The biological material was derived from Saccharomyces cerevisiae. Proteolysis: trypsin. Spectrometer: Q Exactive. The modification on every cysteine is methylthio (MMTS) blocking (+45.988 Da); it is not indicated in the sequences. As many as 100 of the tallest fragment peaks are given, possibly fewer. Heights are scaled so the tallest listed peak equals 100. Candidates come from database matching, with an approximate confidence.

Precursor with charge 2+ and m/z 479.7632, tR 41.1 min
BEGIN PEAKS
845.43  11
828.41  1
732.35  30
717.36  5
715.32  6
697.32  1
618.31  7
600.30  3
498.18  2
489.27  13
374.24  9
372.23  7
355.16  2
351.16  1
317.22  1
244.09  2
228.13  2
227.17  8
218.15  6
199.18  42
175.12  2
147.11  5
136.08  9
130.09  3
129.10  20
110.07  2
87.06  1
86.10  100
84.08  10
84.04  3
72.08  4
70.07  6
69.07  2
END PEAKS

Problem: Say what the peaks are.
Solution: 72.08 [V immonium], 84.04 [E-18 immonium], 84.08 [K-17 immonium], 86.10 [L/I immonium], 87.06 [N immonium], 129.10 [y(1)-18], 130.09 [y(1)-17], 147.11 [y(1)], 199.18 [a(2)], 218.15 [y(2)], 227.17 [b(2)], 228.13 [internal LN], 244.09 [internal NE], 317.22 [y(3)], 374.24 [y(4)], 489.27 [y(5)], 600.30 [y(6)-18], 618.31 [y(6)], 715.32 [y(7)-17], 732.35 [y(7)], 828.41 [y(8)-17], 845.43 [y(8)]

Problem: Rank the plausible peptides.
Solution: ILNEN(+0.98)GVAK
How sure: 99%

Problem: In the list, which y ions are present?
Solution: y1, y2, y3, y4, y5, y6, y7 and y8.

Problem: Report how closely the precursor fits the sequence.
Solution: The expected m/z is 479.7638, making the error -1.3 ppm.